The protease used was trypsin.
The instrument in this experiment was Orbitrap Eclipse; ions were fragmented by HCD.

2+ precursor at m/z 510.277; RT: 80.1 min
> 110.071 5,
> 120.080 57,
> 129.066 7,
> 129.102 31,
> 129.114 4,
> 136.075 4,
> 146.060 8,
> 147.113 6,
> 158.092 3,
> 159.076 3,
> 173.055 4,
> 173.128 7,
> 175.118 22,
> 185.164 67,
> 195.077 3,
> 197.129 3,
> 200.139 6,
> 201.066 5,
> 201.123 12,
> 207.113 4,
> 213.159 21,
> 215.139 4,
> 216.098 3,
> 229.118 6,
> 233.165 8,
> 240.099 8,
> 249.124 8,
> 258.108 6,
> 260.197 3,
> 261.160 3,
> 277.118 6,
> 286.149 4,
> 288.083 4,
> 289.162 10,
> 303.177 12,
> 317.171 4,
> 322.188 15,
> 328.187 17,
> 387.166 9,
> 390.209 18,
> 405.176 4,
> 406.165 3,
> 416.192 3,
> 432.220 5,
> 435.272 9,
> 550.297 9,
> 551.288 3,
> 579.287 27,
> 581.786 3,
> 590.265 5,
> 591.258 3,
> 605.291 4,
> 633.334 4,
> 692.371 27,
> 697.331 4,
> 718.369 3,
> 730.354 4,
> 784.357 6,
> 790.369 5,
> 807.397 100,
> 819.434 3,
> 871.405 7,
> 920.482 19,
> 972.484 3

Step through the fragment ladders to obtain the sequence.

Precursor at m/z 510.277 and 2+, hence neutral mass 1018.539 Da.

The y ladder begins at 19.018 (water plus a proton) and is read from the C-terminus:
y1 175.118: +156.100 = R
y2 303.177: +128.059 = Q
y3 432.220: +129.043 = E
y4 579.287: +147.067 = F
y5 692.371: +113.084 = L/I
y6 807.397: +115.026 = D
y7 920.482: +113.085 = L/I
From the final y ion to the whole peptide (MH+): 99.06 = V

b series from the N-terminal end, starting value H+ (1.007):
b2 213.159: +212.152 = a gap (could be L/I + V, in either order)
b3 328.187: +115.028 = D

Matched peptide: VLDIFEQR. Calculated mass: 1018.545 Da. The masses do not tell L from I, so that choice is not read from the ladders.

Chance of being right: 0.99
Annotation:
175.118: y1
303.177: y2
432.220: y3
579.287: y4
692.371: y5
807.397: y6
920.482: y7
213.159: b2
328.187: b3
158.092: y1-NH3
286.149: y2-NH3
790.369: y6-NH3
185.164: a2
201.123: internal-LD-CO
229.118: internal-LD
233.165: internal-IF-CO
240.099: internal-EQ-H2O
249.124: internal-FE-CO
258.108: internal-EQ
261.160: internal-IF
277.118: internal-FE
387.166: internal-FEQ-H2O
405.176: internal-FEQ
120.080: immonium F
129.114: immonium R
Another precursor seems to contribute: AKFEELNM[Oxidation]DLFR/3 at m/z 510.25, with b2 200.139, y2 322.188, y3 435.272, y4 550.297, b5 605.291, y5 697.331